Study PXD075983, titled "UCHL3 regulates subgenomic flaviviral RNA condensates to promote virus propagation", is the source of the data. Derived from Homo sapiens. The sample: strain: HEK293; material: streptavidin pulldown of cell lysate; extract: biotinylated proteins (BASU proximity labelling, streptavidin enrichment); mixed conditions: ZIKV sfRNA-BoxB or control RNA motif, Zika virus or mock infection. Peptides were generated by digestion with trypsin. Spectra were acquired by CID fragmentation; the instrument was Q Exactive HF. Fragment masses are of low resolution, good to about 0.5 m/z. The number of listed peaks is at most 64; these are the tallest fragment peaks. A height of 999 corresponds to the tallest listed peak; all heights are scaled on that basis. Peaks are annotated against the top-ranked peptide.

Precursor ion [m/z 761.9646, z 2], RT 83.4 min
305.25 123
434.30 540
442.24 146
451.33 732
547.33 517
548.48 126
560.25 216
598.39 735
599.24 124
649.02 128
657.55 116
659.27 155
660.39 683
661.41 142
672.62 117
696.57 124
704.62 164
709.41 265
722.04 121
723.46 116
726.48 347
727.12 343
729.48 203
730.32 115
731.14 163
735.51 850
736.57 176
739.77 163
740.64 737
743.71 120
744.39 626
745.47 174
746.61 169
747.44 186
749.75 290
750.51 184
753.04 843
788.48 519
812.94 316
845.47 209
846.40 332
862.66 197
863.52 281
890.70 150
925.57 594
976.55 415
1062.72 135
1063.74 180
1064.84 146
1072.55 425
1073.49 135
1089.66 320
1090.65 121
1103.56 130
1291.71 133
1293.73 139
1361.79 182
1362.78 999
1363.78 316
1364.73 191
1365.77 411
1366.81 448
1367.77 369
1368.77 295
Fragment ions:
735.51 → y3+
753.04 → prec-H2O++
598.39 → y2+
451.33 → y1+
660.39 → b3+
925.57 → b5+
434.30 → b1+
788.48 → b4+
547.33 → b2+
1072.55 → b6+
976.55 → y5+
1089.66 → y6+
863.52 → y4+
845.47 → y4-H2O+
736.57 → y3+ isotope
661.41 → b3+ isotope
1073.49 → b6+ isotope
548.48 → b2+ isotope
599.24 → y2+ isotope
1090.65 → y6+ isotope
Best candidate: (tmtpro)-EIIQHFK(tmtpro) (very strong, 99%)
Modified residues: a TMTpro tag on the N-terminus and a TMTpro tag on K7; Formula: C59[13C]14H117N13[15N]4O17; Monoisotopic mass: 1521.9164 Da; Precursor error: -1.2 ppm; Precursor neutral mass: 1521.915 Da; Order taken from the database: none